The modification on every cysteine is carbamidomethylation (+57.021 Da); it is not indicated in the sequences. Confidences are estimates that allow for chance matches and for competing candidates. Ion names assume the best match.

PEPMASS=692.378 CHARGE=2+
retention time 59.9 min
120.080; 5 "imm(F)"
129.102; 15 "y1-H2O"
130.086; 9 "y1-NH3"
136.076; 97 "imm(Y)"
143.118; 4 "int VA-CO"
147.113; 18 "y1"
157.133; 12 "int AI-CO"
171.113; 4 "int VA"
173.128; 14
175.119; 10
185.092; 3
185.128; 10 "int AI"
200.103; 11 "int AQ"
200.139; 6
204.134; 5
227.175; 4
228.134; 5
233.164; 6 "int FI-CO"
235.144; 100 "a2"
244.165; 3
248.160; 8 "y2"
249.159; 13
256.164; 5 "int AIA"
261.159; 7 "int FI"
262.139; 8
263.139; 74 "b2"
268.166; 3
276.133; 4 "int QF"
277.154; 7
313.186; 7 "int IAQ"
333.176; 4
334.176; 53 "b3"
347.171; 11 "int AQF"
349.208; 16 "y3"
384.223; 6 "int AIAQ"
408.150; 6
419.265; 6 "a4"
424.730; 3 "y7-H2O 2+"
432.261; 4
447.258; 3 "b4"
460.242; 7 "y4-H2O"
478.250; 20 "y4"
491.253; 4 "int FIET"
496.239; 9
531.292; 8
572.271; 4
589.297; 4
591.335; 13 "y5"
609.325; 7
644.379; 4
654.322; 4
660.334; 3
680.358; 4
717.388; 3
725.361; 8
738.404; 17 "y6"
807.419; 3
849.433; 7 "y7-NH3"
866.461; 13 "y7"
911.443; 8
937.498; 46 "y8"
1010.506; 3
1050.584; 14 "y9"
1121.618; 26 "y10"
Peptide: YVAIAQFIETTK [99%]
Calculated mass: 1382.7446 Da
Share of listed intensity explained: 80%
Protein's organism: Homo sapiens
Measured neutral mass: 1382.741 Da

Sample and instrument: This sample is of Homo sapiens origin. Sample conditions: clinical group: histologically normal; time: adult; material: CD4+ T cells; extract: basic reversed-phase peptide fractionation; method: basic reversed-phase fractionation, LTQ Orbitrap Elite; fraction: 01. Fragmentation: HCD.